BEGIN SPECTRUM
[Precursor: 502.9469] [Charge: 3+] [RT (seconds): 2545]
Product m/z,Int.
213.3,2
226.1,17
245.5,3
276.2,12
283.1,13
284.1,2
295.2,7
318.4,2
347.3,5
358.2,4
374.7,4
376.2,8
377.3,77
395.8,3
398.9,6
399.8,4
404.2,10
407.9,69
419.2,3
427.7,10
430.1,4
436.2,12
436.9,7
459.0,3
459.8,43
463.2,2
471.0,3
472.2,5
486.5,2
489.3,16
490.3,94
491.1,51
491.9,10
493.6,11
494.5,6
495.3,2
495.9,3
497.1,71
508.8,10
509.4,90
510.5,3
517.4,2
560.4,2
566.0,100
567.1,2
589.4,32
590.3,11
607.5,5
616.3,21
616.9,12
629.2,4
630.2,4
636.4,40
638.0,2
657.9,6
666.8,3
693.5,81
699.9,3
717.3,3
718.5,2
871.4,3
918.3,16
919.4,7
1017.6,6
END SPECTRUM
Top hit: (tmt)-QMFGPQVLTTR [0.99]
Modifications: a TMT 6/10/11-plex tag on the N-terminus; Formula: C64[13C]4H112N17[15N]O18S; Calculated monoisotopic mass: 1505.8227 Da; Cleavages seen: 9 of 10; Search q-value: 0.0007; Measured neutral mass: 1505.819 Da; Stretches of unproven order: T10-R11
Peak identities: 276.2 y2, 295.2 y5²⁺, 358.2 b1, 377.3 y3, 395.8 b5²⁺, 407.9 y7²⁺, 427.7 y8-NH3²⁺ or y8-H2O²⁺, 436.2 y8²⁺, 459.8 b6²⁺, 489.3 b2, 490.3 y4, 497.1 prec-H2O³⁺, 509.4 b7²⁺, 566.0 b8²⁺, 589.4 y5, 590.3 y5 iso1, 616.3 b9²⁺, 636.4 b3, 657.9 b10-H2O²⁺, 871.4 y8, 1017.6 b7

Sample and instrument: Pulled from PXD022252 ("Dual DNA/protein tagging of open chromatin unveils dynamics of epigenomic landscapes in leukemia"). Sample origin: Homo sapiens. Digested with trypsin. Instrument: LTQ Orbitrap; fragmentation: CID. Fragment tolerance: 0.5 m/z.